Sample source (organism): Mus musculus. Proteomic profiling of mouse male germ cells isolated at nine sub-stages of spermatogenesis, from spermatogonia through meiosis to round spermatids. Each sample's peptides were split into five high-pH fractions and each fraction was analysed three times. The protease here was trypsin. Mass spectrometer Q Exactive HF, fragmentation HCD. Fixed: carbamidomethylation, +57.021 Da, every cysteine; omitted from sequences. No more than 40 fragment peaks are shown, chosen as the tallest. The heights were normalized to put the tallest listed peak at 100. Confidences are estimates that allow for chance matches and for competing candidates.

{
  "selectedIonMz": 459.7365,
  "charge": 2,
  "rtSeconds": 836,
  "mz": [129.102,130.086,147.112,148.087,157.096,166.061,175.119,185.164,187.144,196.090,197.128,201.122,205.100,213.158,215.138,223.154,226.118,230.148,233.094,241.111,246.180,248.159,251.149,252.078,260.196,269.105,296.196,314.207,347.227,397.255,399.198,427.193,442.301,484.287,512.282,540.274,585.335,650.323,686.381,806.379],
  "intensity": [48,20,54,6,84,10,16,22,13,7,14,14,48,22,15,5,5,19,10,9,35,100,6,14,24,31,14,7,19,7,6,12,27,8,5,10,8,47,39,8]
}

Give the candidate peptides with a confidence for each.
TMTTSHLK
Match confidence: very high
Lower-ranked matches: none close

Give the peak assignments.
  129.102 y1-H2O
  130.086 y1-NH3
  147.112 y1
  205.100 a2
  233.094 b2
  260.196 y2
  397.255 y3
  427.193 internal-TTSH
  484.287 y4
  585.335 y5
  686.381 y6